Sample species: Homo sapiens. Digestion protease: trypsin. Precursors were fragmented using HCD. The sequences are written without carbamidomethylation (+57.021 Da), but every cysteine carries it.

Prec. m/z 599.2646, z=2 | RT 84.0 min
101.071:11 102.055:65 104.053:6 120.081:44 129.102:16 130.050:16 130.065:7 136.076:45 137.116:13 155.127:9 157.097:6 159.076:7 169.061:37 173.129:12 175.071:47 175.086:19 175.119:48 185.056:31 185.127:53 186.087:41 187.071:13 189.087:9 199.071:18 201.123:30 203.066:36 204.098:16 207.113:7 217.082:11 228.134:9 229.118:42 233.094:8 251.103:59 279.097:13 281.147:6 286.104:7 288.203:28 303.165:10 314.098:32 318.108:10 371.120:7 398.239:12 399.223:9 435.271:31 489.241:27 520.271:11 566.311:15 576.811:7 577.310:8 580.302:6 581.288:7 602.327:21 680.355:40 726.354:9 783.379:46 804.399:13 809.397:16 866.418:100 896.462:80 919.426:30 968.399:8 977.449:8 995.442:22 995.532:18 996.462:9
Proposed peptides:
* DSQ[Deamidated]GENMFLR (0.99)
Mods: deamidation on Q3; Calculated monoisotopic mass: 1196.5132 Da; Precursor mass error: +1.2 ppm; Intensity explained: 38%; Species: Homo sapiens; Order not fixed by the main ion series: D1-S2
Peak annotations: immonium E (102.055); immonium M (104.053); immonium F (120.081); a2 (175.071); y1 (175.119); b2-H2O (185.056); b2 (203.066); y2 (288.203); b3-H2O (314.098); b4-H2O (371.120); y3 (435.271); y4 (566.311); y5 (680.355); y6 (809.397); y7 (866.418); y8-H2O (977.449)